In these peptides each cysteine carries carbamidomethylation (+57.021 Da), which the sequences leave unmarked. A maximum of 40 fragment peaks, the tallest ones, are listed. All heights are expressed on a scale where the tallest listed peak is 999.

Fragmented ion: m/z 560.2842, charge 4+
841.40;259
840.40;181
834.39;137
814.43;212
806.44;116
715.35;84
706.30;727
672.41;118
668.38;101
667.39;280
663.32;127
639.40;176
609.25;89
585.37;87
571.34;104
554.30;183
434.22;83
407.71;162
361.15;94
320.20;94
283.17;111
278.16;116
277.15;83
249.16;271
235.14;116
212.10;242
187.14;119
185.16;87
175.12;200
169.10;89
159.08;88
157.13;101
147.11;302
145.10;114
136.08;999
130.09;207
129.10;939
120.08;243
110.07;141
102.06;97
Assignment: VNRPSIM[Oxidation]VYGGTIKPGCNMK, 90%
PTMs: oxidation on M7 | Formula: C95H160N28O28S3 | Precursor mass error: -1.9 ppm | Explained intensity: 59% | Protein match: dihydroxy-acid dehydratase (NCU04579, Q1K658) | Organism: Neurospora crassa | Measured neutral mass: 2237.108 Da
Assignments:
m/z 136.08: imm Y
m/z 129.10: y1-H2O
m/z 706.30: y6
m/z 147.11: y1
m/z 667.39: b6
m/z 814.43: b7
m/z 130.09: y1-NH3
m/z 554.30: b5
m/z 407.71: b7^2+
m/z 834.39: y7
m/z 663.32: y12^2+
m/z 806.44: b15-H2O^2+
m/z 278.16: y2
m/z 283.17: internal KPG
m/z 609.25: y5
m/z 159.08: internal GT

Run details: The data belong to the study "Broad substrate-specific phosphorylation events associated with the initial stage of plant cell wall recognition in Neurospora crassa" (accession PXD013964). Sample origin: Neurospora crassa. Recorded for this sample: strain: FGSC 2489; genotype: wild type; medium: Vogel's salts, pre-grown on 2% sucrose; treatment: D-galacturonic acid + L-rhamnose; dose: 1 mM each; time: 2 minute. The sample was digested using trypsin. The experiment used Q Exactive as its mass spectrometer.